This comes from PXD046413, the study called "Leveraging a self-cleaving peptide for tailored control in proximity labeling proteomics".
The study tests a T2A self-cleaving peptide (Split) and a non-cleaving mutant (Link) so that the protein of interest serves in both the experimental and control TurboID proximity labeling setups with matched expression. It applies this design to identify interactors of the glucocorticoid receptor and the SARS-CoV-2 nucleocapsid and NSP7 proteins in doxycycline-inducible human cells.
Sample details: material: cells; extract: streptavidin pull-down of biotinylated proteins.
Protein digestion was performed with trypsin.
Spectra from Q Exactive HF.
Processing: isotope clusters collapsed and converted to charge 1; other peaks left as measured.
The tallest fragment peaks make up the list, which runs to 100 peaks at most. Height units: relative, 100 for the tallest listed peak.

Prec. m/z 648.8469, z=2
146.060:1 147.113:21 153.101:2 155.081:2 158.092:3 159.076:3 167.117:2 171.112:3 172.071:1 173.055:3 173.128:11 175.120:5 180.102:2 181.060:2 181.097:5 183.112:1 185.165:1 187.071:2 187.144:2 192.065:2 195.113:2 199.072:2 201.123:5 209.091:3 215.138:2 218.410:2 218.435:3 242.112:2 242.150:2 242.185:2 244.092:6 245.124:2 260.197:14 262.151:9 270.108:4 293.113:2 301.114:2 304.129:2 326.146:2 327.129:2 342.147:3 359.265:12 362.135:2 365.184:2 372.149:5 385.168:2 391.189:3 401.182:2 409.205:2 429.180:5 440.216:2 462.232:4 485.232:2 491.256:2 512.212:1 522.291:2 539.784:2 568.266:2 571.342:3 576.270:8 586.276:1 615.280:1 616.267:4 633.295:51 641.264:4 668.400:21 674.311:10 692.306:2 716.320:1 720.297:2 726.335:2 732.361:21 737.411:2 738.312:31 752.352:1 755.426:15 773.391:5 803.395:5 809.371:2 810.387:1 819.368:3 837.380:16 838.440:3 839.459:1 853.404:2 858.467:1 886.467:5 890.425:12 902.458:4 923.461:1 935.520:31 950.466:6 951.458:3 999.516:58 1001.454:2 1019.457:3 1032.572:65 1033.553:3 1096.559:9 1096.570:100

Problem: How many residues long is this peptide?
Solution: Its length is 12 residues.

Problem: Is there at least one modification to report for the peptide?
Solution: Yes. To report: oxidation on M5.

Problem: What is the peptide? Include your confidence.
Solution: VTPPM[+15.9949]SPPDVLK, high

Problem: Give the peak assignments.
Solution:
ion	m/z
y1	147.113
a2	173.128
b2-H2O	183.112
b2	201.123
y2-H2O	242.185
y2	260.197
internal PPM[+15.9949]	342.147
y3	359.265
internal PPDV	409.205
internal PPM[+15.9949]S	429.180
y9-H2O++	491.256
internal PPDVL	522.291
y10-H2O++	539.784
y5	571.342
internal PM[+15.9949]SPPD	641.264
y6	668.400
y7-H2O	737.411
y7	755.426
y8	902.458
y9-CH4SO	935.520
y9	999.516
y10-CH4SO	1032.572
y10	1096.570

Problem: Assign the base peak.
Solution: m/z 1096.570 represents y10, namely the last 10 residues (PPMSPPDVLK), charge 1+.

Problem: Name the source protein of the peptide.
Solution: Sulfide:quinone oxidoreductase, mitochondrial (SQOR, Q9Y6N5), residues 294 to 305.

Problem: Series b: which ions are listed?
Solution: b2.